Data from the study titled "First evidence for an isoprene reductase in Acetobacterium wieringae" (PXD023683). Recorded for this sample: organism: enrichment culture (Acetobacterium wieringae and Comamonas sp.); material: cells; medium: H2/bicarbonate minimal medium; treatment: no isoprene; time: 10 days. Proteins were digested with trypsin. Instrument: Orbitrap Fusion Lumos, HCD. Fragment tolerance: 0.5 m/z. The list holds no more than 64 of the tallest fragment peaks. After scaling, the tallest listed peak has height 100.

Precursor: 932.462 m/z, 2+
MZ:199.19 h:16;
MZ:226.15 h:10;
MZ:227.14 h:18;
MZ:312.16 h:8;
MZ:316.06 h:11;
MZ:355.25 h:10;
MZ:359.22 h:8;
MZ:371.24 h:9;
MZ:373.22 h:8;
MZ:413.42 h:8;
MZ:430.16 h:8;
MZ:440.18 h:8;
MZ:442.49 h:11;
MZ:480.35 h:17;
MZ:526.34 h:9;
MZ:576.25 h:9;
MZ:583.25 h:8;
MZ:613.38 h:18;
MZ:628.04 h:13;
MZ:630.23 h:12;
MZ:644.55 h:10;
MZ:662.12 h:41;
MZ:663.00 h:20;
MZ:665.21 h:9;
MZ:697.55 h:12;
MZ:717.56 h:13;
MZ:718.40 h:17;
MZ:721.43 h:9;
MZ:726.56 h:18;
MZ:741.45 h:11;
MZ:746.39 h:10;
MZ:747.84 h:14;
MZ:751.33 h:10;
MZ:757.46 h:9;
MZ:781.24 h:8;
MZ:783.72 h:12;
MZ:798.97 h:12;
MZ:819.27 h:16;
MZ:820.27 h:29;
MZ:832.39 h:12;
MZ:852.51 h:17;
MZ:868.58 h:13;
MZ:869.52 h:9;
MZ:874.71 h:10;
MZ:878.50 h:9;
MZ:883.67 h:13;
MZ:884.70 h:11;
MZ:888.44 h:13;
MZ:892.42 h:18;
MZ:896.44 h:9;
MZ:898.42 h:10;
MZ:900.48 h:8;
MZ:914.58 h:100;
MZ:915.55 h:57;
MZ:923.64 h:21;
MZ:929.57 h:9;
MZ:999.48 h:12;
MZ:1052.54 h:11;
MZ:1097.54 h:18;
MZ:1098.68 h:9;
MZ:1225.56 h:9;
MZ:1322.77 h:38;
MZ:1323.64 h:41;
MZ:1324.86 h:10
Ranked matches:
  IIADEPKEELMDAFSR: confident, 99%
PTMs: none
Monoisotopic mass: 1862.9084 Da
Share of listed intensity explained: 27%
Cleavages seen: 7 of 15
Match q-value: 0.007
Order not fixed by the main ion series: A3-D4, E9-D12, A13-R16
Matched peaks:
* 199.19 = a_2
* 227.14 = b_2
* 413.42 = b_4
* 480.35 = y_4
* 613.38 = y_10++
* 662.12 = y_11++
* 726.56 = y_12++ or y_6
* 868.58 = a_8
* 878.50 = b_8-H2O
* 896.44 = b_8
* 923.64 = p-H2O++
* 1097.54 = y_9
* 1098.68 = y_9 13C
* 1225.56 = y_10
* 1322.77 = y_11